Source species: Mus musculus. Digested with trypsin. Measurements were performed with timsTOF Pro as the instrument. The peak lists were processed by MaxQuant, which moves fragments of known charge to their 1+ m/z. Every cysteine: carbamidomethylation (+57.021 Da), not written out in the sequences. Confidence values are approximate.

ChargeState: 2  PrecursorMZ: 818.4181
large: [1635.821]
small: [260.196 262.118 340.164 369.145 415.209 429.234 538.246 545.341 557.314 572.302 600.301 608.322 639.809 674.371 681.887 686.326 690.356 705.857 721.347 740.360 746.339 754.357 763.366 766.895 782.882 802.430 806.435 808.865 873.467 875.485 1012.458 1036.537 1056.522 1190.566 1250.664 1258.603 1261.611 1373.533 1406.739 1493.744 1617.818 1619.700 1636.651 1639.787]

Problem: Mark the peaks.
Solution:
m/z 260.196: y2 +LK
m/z 674.371: y6
m/z 802.430: y7 +Q
m/z 873.467: y8 +A
m/z 1036.537: y9 +Y
m/z 1250.664: y10 +K(hib)
m/z 690.356: y11^2 +E
m/z 1493.744: y12 +N
m/z 600.301: b5
m/z 763.366: b6 +Y
m/z 1190.566: b10
m/z 1261.611: b11 +A
m/z 429.234: y4-NH3
m/z 369.145: b4-NH3
m/z 746.339: b6-NH3
m/z 572.302: a5
m/z 1635.821: parent

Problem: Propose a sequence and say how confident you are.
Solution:
  AANEK(hib)YAQEVADLK: fairly confident

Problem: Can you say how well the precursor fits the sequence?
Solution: The error is +4.0 ppm relative to the theoretical m/z of 818.4149.

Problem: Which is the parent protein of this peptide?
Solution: CAP-Gly domain-containing linker protein 2 (Clip2, Q9Z0H8), residues 584 to 597 (shared; other genes: 1).

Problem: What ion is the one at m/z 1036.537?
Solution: The ion at m/z 1036.537 is y9, corresponding to the last 9 residues (YAQEVADLK), charge 1+.